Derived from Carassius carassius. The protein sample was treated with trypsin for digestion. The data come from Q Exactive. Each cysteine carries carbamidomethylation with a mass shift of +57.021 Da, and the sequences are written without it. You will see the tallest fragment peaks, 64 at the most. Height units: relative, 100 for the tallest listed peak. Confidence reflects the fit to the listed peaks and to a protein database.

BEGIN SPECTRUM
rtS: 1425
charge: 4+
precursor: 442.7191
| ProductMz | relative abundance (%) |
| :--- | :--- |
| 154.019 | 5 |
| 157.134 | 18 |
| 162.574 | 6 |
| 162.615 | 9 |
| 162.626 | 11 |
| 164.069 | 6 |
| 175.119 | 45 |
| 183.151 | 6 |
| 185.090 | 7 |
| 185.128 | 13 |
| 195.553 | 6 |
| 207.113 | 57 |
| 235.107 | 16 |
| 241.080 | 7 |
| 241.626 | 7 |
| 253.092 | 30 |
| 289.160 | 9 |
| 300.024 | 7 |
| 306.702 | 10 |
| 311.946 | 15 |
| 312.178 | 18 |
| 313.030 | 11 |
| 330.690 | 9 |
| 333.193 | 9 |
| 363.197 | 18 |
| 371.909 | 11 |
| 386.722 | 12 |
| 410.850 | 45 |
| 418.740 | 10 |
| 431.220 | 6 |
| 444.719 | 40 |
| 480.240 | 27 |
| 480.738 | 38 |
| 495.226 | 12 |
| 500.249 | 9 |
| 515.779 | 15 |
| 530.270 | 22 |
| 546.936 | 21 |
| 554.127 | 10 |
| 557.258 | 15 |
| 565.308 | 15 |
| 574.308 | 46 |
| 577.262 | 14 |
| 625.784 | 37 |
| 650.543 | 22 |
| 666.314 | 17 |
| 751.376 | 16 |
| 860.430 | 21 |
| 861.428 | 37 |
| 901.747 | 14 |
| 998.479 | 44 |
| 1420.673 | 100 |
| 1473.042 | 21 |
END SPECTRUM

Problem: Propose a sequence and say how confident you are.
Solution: YAIAVHDHGTEYVHR - 99%

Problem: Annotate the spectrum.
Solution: y1 175.12, y2 312.18, y4 574.31, y7 861.43, y7 2+ 431.22, y8 998.48, y9 2+ 557.26, y10 2+ 625.78, y12 1420.67, b2 235.11, y11-H2O 2+ 666.31, a2 207.11, int. AI-CO 157.13, int. AI 185.13, int. HD 253.09

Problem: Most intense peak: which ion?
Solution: m/z 1420.673, ion y12, the last 12 residues (AVHDHGTEYVHR), charge 1+.

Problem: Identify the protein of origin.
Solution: glutaminase (LOC113108354, A0A6P6Q184, Carassius auratus), residues 260 to 274; number of other genes with the same peptide: 3.

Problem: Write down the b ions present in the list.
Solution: b2.